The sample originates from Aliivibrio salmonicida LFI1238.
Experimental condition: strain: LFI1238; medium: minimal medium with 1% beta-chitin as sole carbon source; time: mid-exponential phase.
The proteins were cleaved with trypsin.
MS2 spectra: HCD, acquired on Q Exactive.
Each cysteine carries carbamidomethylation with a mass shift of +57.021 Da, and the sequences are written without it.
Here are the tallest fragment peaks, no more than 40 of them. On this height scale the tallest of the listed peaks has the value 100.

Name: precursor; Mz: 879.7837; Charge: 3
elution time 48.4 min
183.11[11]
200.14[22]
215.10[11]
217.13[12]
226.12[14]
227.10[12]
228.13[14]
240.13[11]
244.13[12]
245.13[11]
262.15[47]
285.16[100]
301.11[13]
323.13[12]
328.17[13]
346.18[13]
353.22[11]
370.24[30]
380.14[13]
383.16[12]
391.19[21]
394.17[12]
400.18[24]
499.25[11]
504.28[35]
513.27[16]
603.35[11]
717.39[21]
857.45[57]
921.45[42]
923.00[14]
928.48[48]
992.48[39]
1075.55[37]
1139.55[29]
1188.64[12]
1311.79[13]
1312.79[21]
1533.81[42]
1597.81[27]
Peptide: IGNIDVANDKPFTLFAGM(ox)NVLESR [strong]
Modifications: oxidation on M18; Elemental formula: C116H185N31O37S; Share of listed intensity explained: 78%; Cleavages seen: 11 of 23; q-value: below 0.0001; Protein match: 2-dehydro-3-deoxyphosphooctonate aldolase (kdsA, B6EHH9); Species: Aliivibrio salmonicida; Order taken from the database: I1-N3, I4-D5, V6-K10, P11-L14, G17-M18, S23-R24
Explained peaks: 262.15: y2; 391.19: y3; 504.28: y4; 603.35: y5; 717.39: y6; 921.45: y8; 992.48: y9; 1139.55: y10; 1597.81: y14; 285.16: b3; 513.27: b5; 245.13: y2-17; 244.13: y4-17^2; 857.45: y8-64; 928.48: y9-64; 1075.55: y10-64; 1188.64: y11-64; 1533.81: y14-64; 200.14: internal NI-28; 215.10: internal DV; 228.13: internal NI; 301.11: internal AND; 328.17: internal PFT-18; 346.18: internal PFT; 400.18: internal GNID